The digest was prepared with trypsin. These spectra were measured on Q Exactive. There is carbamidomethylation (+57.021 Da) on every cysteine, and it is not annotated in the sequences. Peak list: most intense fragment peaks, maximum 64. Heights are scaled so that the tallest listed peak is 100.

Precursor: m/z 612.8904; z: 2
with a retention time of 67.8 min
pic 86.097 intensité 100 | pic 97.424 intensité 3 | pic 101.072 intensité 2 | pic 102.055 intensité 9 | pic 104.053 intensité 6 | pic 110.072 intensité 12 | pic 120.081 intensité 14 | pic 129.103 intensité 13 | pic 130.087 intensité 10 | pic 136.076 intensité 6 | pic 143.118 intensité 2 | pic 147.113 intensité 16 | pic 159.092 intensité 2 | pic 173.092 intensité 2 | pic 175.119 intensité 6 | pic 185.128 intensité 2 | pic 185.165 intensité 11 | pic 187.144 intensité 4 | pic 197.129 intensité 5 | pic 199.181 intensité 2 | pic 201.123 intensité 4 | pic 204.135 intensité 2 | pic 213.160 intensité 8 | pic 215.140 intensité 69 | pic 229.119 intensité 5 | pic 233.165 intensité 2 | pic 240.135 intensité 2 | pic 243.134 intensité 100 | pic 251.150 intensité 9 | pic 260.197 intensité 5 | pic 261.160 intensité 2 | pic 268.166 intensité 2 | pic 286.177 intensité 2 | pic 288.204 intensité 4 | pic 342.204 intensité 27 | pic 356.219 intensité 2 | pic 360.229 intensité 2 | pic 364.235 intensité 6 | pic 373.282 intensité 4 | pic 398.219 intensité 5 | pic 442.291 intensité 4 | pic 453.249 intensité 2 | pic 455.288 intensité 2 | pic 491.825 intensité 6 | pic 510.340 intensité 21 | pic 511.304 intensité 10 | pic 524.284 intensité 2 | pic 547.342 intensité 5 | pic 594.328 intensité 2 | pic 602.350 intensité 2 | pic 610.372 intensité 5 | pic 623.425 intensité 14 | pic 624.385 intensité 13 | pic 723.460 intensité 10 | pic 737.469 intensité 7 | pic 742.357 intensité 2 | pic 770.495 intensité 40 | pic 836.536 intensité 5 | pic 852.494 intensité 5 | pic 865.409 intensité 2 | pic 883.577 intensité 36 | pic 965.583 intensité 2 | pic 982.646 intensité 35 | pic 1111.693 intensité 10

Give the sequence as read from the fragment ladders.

The precursor is at m/z 612.8904, its charge is 2+, and its neutral mass is 1223.766 Da.

Start at 19.018 (water plus a proton) and follow the y series from the C-terminus:
y1 147.113: +128.095 = K
y2 260.197: +113.084 = L/I
y3 373.282: +113.085 = L/I
y4 510.340: +137.058 = H
y5 623.425: +113.085 = L/I
y6 770.495: +147.070 = F
y7 883.577: +113.082 = L/I
y8 982.646: +99.069 = V
y9 1111.693: +129.047 = E
From the end of the y ladder to the whole peptide (MH+): 113.08 = L/I

b ladder, starting at 1.007 for a proton, read from the N-terminus:
b2 243.134: +242.127 = a mass that would fit E + L/I, or K + N
b3 342.204: +99.070 = V
b4 455.288: +113.084 = L/I
b5 602.350: +147.062 = F
b7 852.494: +250.144 = a mass that would fit H + L/I
b8 965.583: +113.089 = L/I
Mass difference, last b ion to MH+ minus H2O: 241.18 = a mass that would fit K + L/I

We match the spectrum to LEVLFLHLLK, calculated mass 1223.764 Da. Caveat: nothing in these steps tells L from I.

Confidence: very high
Ion assignments: y1 +K 147.113; y2 +L 260.197; y3 +L 373.282; y4 +H 510.340; y5 +L 623.425; y6 +F 770.495; y7 +L 883.577; y7^2 442.291; y8 +V 982.646; y8^2 491.825; y9 +E 1111.693; b2 +LE 243.134; b3 +V 342.204; b4 +L 455.288; b5 +F 602.350; b7 +LH 852.494; b8 +L 965.583; y1-18 129.103; y1-17 130.087; y9-18^2 547.342; a2 215.140; VL-28 internal 185.165; EV-28 internal 201.123; VL internal 213.160; EV internal 229.119; LF-28 internal 233.165; LH internal 251.150; LF internal 261.160; VLF internal 360.229; LHL internal 364.235; FLH internal 398.219; LFLH internal 511.304; immonium L/I 86.097; immonium E 102.055; immonium H 110.072; immonium F 120.081